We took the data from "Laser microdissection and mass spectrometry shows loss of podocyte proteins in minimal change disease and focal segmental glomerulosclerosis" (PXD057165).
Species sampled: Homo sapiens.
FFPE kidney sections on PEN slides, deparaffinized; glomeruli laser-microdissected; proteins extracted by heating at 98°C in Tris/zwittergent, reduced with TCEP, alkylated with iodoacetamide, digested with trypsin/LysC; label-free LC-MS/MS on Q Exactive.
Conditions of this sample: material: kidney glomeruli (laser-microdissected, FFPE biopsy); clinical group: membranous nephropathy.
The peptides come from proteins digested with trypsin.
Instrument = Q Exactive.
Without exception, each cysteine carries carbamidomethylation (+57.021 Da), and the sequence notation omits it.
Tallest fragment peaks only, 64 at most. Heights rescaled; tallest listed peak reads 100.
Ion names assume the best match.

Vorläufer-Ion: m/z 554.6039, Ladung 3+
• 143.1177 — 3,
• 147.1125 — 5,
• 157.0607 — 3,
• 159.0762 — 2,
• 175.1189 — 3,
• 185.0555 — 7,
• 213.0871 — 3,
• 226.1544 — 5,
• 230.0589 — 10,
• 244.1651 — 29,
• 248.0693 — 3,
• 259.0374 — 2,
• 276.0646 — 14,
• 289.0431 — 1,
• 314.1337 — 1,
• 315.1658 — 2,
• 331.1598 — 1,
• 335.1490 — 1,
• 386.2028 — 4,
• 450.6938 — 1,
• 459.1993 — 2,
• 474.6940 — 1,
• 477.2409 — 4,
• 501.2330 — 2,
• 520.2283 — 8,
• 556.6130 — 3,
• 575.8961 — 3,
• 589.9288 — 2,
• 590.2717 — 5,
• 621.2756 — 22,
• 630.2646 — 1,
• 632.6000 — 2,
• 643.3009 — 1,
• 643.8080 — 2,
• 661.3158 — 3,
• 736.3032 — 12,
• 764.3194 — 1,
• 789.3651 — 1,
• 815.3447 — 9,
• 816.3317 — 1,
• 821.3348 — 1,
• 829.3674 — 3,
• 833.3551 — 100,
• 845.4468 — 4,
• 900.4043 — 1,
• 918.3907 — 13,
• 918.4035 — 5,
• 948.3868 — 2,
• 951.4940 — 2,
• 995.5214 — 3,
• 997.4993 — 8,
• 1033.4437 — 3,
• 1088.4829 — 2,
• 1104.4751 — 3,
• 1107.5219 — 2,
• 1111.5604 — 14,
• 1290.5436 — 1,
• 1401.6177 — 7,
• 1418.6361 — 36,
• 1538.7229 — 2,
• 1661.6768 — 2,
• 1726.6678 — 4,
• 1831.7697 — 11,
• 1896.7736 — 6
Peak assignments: 147.1125 (y1), 226.1544 (y2-H2O), 244.1651 (y2), 314.1337 (b3-NH3), 315.1658 (internal-DAK), 331.1598 (b3), 386.2028 (internal-DAKA), 501.2330 (b5-H2O), 590.2717 (b6), 643.3009 (b7-H2O), 661.3158 (b7), 789.3651 (b8), 900.4043 (b9-H2O), 918.4035 (b9), 1033.4437 (b10), 1104.4751 (b11), 1401.6177 (b14-NH3), 1418.6361 (b14)
Putative peptide: KSN(deam)STAAQEDAKADPK (95%)
Calculated mass: 1660.7904 Da; Precursor mass error: -0.3 ppm; Explained intensity: 27%; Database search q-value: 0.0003; Protein: Zinc finger protein 185 (ZNF185, O15231); Location: 387-402; Measured neutral mass: 1660.790 Da; Order not shown by the fragments: K1-N3, S4-A6, K12-D14